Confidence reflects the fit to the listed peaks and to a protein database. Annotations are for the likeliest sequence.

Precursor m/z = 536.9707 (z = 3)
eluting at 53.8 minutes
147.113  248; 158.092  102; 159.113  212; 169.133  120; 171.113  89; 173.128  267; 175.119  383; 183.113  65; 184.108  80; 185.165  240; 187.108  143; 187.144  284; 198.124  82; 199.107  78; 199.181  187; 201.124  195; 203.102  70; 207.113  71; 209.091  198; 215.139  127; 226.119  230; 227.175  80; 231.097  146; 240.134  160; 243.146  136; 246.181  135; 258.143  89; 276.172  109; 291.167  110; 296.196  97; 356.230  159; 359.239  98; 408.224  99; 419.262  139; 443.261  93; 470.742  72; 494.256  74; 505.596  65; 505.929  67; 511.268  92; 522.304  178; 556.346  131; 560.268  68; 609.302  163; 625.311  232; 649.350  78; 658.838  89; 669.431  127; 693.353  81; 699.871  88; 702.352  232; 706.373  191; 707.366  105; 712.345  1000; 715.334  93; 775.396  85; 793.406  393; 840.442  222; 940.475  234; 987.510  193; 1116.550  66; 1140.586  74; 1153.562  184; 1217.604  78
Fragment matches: y1 at 147.113, y3 at 291.167, y4 at 419.262, y6 at 649.350, y7 at 706.373, y8 at 793.406, y9 at 940.475, y9 2+ at 470.742, y11 at 1140.586, b2 at 243.146, b3 at 356.230, b5 at 556.346, b6 at 669.431, y8-H2O at 775.396, b2-NH3 at 226.119, b8-H2O 2+ at 443.261
Candidate: NKIISIFSGTEKGSK, probability 0.99
Mods: none; Chemical formula: C71H121N19O23; Intensity explained: 25%; Cleavages seen: 11 of 14; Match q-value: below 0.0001; From protein: non-specific serine/threonine protein kinase (PAK2, F6W0E0); Protein positions: 51-65; Observed mass: 1607.890 Da; Stretches of unproven order: N1-K2, T10-E11, G13-S14

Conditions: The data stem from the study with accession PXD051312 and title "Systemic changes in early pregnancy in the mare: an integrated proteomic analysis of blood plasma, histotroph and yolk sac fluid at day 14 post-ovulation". This sample is of Equus caballus origin. Proteins were cut into peptides with trypsin. Fragmented by HCD.